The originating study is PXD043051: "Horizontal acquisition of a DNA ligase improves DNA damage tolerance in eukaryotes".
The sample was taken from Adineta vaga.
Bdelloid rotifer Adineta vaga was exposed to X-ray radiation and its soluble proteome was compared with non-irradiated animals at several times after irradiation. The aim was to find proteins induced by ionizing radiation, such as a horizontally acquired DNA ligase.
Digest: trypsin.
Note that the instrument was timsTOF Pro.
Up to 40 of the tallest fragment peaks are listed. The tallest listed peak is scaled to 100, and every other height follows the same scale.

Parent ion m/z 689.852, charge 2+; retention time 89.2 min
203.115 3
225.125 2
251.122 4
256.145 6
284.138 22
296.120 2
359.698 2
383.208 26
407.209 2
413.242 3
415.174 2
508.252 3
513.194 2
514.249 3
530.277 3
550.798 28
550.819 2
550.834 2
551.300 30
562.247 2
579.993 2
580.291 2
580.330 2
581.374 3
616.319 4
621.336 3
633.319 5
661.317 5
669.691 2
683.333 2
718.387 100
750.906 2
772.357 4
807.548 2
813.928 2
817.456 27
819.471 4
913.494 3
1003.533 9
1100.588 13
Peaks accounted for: 508.252 is y4, 621.336 is y5, 718.387 is y6, 359.698 is y6 2+, 817.456 is y7, 1003.533 is y8, 1100.588 is y9, 550.798 is y9 2+, 616.319 is y10 2+, 562.247 is b4, 661.317 is b5, 251.122 is a2, 633.319 is a5, 256.145 is internal-PW-CO, 284.138 is internal-PW, 383.208 is internal-PWV, 514.249 is internal-MPWV, 551.300 is y9 2+ isotope
Candidate: FMPWVPIFADR
Estimated confidence: near certain
Modifications: none
Formula: C68H95N15O14S
Calculated mass: 1377.6904 Da
Matched intensity: 85%
Bonds covered: 7 of 10
Observed mass: 1377.689 Da
Termini: one end was not made by the enzyme